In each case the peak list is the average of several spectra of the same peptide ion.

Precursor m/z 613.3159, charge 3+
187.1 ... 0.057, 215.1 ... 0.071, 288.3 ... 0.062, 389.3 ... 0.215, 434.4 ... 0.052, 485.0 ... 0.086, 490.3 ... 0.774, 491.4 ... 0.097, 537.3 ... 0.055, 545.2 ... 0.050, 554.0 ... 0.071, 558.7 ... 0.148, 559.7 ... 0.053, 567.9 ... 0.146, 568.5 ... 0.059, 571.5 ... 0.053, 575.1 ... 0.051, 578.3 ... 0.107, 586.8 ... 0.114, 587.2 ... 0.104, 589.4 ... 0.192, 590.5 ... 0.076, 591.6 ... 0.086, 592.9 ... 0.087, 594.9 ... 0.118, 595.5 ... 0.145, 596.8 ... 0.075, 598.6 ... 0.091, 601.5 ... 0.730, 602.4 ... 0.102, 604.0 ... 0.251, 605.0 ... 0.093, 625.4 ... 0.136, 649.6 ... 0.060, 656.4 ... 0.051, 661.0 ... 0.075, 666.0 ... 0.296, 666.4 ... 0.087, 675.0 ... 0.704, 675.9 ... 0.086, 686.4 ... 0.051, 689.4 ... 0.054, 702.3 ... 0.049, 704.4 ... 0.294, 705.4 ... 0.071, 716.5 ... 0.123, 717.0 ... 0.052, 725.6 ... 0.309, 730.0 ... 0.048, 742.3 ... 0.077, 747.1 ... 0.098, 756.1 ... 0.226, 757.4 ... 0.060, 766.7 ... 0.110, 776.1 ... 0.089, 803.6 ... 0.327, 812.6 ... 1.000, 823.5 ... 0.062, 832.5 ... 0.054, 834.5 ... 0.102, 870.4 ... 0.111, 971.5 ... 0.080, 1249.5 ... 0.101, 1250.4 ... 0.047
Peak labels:
288.3 y2
389.3 y3
490.3 y4
589.4 y5
704.4 y6
434.4 y7++
485.0 y8++
756.1 y12++
812.6 y13++
215.1 b2
870.4 b7
971.5 b8
567.9 b9++
1249.5 b10
625.4 b10++
675.0 b11++
725.6 b12++
776.1 b13++
832.5 b14++
686.4 y6-H2O
596.8 y10-H2O++
747.1 y12-H2O++
803.6 y13-H2O++
558.7 b9-H2O++
716.5 b12-H2O++
823.5 b14-H2O++
187.1 a2
666.0 b11-H2O++ or y11-NH3++
491.4 y4 isotope
590.5 y5 isotope
705.4 y6 isotope
1250.4 b10 isotope
Best candidate: DVIYHLETYDVTTIR (99%)
Calculated mass: 1836.9258 Da | Explained intensity: 65% | Bond coverage: 10 of 14 | Source protein: Probable asparagine synthetase [glutamine-hydrolyzing] (asn1, P78753) | Location: 318-332 | Organism: Schizosaccharomyces pombe | Stretches of unproven order: D1-V2, Y4-E7

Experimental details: Organism(s): Schizosaccharomyces pombe. These are CID spectra. Fragment masses are of low resolution, good to about 0.5 m/z.